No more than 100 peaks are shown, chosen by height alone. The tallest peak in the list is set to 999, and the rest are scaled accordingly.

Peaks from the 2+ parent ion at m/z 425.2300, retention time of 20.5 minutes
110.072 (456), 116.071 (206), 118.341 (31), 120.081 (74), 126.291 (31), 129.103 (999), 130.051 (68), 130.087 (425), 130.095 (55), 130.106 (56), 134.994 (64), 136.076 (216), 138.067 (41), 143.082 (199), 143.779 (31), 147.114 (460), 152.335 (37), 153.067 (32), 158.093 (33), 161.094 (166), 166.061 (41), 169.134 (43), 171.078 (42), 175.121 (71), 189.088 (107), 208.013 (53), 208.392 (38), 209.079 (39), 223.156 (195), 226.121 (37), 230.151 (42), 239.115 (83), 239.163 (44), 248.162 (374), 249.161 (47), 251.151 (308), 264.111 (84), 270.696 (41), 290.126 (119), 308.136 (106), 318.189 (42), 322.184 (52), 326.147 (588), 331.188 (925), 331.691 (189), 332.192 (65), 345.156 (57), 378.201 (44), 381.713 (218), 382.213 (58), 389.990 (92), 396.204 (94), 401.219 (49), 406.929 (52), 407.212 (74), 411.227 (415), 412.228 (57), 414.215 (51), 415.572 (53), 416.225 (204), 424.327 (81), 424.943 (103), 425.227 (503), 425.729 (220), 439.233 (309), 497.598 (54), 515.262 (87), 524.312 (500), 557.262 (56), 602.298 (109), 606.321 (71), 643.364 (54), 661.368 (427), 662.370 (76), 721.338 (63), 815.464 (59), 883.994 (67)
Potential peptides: {"STHIYTK": "very high, 99%"}
PTMs: none; Molecular formula: C38H60N10O12; Intensity explained: 77%; Protein: Sulfite oxidase, mitochondrial (SUOX, P51687); Position in protein: 81-87; Organism: Homo sapiens
Identified fragments:
ion	m/z
Imm-H	110.072
y1-H2O	129.103
y1-NH3	130.087
Imm-Y	136.076
y1	147.114
a2	161.094
b2-H2O	171.078
b2	189.088
int. HI-CO	223.156
y2-H2O	230.151
int. TH	239.115
y2	248.162
int. HI	251.151
b3-H2O	308.136
y5-H2O++	322.184
b3	326.147
y5++	331.188
y5++ M+1	331.691
y5++ M+2	332.192
int. IYT	378.201
y6++	381.713
y6++ M+1	382.213
y3	411.227
y3 M+1	412.228
int. HIY	414.215
precursor-H2O++	416.225
precursor++	425.227
precursor++ M+1	425.729
b4	439.233
int. THIY	515.262
y4	524.312
b5	602.298
y5-H2O	643.364
y5	661.368
y5 M+1	662.370

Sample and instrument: The specimen is from Homo sapiens. Fragmentation technique: HCD.